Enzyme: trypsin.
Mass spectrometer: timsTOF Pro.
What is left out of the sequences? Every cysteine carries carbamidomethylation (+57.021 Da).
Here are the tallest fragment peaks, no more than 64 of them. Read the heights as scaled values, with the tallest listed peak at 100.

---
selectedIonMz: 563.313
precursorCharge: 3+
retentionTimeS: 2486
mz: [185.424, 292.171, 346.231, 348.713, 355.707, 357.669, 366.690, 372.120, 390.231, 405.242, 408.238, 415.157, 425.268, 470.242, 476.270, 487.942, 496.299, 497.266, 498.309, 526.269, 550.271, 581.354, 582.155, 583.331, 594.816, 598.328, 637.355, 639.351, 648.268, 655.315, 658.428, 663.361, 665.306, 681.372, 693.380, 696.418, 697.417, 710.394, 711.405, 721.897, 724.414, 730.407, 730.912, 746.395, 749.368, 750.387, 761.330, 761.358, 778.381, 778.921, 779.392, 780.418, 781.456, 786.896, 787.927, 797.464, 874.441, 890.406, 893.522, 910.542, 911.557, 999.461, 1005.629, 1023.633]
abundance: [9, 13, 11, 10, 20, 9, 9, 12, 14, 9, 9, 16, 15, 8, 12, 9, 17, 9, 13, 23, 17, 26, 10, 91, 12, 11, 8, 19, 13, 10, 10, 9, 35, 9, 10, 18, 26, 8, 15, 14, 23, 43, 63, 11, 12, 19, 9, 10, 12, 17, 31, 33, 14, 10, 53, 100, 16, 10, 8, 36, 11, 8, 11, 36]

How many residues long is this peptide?
Residue count: 15.

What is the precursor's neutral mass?
By the relation M = (m/z − 1.00728) × 3, M is 1686.917 Da.

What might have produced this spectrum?
LDNGQHLITLSAHIR [confident, 99%]

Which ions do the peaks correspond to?
292.171 -> y5 2+; 348.713 -> y6 2+; 390.231 -> y7-H2O 2+; 408.238 -> y3-NH3; 415.157 -> int. DNGQ; 425.268 -> y3; 496.299 -> y4; 583.331 -> y5; 648.268 -> b6-NH3; 665.306 -> b6; 696.418 -> y6; 721.897 -> y13-NH3 2+; 730.407 -> y13 2+; 730.912 -> y13 2+ 13C; 750.387 -> a7; 761.358 -> b7-NH3; 778.381 -> b7; 778.921 -> y14-H2O 2+; 787.927 -> y14 2+; 797.464 -> y7; 874.441 -> b8-NH3; 893.522 -> y8-NH3; 910.542 -> y8; 1005.629 -> y9-H2O; 1023.633 -> y9

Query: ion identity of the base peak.
m/z: 797.464 | Ion: y7 | Description: the last 7 residues (TLSAHIR), charge 1+

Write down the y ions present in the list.
y3, y4, y5, y6, y7, y8, y9, y13 and y14.